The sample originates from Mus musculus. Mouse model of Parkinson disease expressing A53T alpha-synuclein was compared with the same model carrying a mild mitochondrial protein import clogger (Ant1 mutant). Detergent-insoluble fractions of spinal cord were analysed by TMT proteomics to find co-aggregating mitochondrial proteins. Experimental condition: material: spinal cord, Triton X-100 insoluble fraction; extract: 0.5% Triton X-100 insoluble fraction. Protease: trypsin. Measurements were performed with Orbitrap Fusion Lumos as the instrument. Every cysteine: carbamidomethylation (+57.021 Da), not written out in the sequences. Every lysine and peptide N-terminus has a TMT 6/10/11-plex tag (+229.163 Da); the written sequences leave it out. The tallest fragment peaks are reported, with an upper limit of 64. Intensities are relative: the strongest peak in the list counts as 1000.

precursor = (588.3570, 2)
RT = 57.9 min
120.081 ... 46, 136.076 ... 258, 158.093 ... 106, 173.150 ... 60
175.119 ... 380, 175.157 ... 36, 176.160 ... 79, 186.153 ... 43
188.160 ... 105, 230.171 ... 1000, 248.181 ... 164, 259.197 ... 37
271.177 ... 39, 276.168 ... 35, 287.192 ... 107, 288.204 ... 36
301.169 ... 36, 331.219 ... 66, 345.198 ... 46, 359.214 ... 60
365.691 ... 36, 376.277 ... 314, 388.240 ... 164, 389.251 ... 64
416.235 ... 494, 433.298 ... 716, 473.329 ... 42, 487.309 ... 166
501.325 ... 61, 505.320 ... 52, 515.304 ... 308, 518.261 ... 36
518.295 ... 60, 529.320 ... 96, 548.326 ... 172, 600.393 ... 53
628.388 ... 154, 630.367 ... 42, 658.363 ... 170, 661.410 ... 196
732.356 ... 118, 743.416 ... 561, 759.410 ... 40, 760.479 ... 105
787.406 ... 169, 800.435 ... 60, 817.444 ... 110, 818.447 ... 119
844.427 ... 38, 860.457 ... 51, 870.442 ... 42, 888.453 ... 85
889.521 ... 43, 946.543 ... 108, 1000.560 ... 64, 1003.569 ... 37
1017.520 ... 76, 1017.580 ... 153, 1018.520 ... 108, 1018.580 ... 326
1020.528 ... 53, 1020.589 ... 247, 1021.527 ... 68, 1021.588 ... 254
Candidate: GEVLDGK
Match confidence: very strong
Modifications: only the fixed ones; Molecular formula: C46[13C]8H92N10[15N]2O16; Theoretical neutral mass: 1174.6963 Da; Mass error: +2.6 ppm; Share of listed intensity explained: 51%; Bond coverage: 6 of 6; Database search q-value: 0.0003; Protein match: RUN domain-containing protein 3A (Rundc3a, O08576); Protein positions: 188-194
Fragment matches: cleaved tag 230.171; a1 259.197; b1 287.192; y1 376.277; a2 388.240; b2 416.235; y2 433.298; a3 487.309; b3 515.304; y3 548.326; a4 600.393; b4 628.388; y4 661.410; b5 743.416; y5 760.479; b6 800.435; y6 889.521
Another precursor seems to contribute: EGLEETLR (2+, m/z 588.33): y1 175.119; y2 288.204; y3 389.251; y4 518.295; b3 529.320; b4 658.363; b5 787.406; y7 817.444; b6 888.453